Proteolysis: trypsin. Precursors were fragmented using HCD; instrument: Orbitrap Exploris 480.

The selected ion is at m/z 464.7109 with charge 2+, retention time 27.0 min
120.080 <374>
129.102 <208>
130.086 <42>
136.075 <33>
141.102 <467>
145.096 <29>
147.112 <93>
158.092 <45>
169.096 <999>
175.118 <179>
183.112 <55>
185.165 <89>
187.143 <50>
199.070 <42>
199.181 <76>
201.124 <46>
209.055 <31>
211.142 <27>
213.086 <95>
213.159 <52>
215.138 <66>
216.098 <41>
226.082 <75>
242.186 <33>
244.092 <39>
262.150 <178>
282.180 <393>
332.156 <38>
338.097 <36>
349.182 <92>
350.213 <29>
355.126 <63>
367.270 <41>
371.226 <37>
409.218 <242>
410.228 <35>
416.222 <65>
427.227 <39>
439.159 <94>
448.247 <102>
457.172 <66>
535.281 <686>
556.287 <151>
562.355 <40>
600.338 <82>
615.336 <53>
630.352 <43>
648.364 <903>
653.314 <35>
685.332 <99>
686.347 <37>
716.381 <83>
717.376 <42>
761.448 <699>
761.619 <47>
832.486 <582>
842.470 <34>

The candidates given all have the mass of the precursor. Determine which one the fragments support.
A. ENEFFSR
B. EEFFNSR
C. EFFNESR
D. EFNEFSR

Chosen: A (ENEFFSR). Matches among the b and y ions: 6 for A, 2 for B, 2 for C and 3 for D.

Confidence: 0.98
Peak assignments: y1 (175.12) | y2 (262.15) | y3 (409.22) | y4 (556.29) | y5 (685.33) | b2 (244.09) | y1-NH3 (158.09) | b2-H2O (226.08) | b3-H2O (355.13) | a2 (216.10) | immonium F (120.08)